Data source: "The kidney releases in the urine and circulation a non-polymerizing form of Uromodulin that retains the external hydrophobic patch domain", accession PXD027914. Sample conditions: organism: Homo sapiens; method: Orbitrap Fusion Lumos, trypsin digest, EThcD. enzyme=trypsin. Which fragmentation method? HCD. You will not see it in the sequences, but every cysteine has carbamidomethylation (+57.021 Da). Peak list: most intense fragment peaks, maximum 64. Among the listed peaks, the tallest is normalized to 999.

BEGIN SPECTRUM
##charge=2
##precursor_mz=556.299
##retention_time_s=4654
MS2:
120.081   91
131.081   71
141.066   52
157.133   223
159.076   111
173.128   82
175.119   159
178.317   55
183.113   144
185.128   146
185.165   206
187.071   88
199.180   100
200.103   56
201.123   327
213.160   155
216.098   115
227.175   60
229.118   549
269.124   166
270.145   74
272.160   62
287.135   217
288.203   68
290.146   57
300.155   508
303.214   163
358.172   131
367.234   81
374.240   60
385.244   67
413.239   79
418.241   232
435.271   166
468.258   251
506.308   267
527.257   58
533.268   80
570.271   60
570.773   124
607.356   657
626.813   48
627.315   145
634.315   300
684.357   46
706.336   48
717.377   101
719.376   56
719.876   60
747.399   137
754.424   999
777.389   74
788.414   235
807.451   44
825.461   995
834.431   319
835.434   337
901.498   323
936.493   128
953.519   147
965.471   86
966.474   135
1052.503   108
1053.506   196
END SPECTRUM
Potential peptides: {"ASQAFTAFLR": "99%"}
Formula: C51H78N14O14
Stretches of unproven order: A1-S2
Fragment ions:
120.081  imm F
131.081  a2
141.066  b2-H2O
159.076  b2
175.119  y1
200.103  int(QA)
216.098  int(SQ)
269.124  b3-H2O
287.135  b3
288.203  y2
358.172  b4
418.241  y3-NH3
435.271  y3
468.258  y8-H2O^2+
506.308  y4
607.356  y5
754.424  y6
807.451  y7-H2O
825.461  y7
936.493  y8-NH3
953.519  y8
Probable second peptide in the scan: IDAILSSMSITDDRK (3+), giving b2 229.118, b3 300.155, y2 303.214, b4 413.239, y4 533.268, y5 634.315, y6 747.399, y7 834.431, y8 965.471, y9 1052.503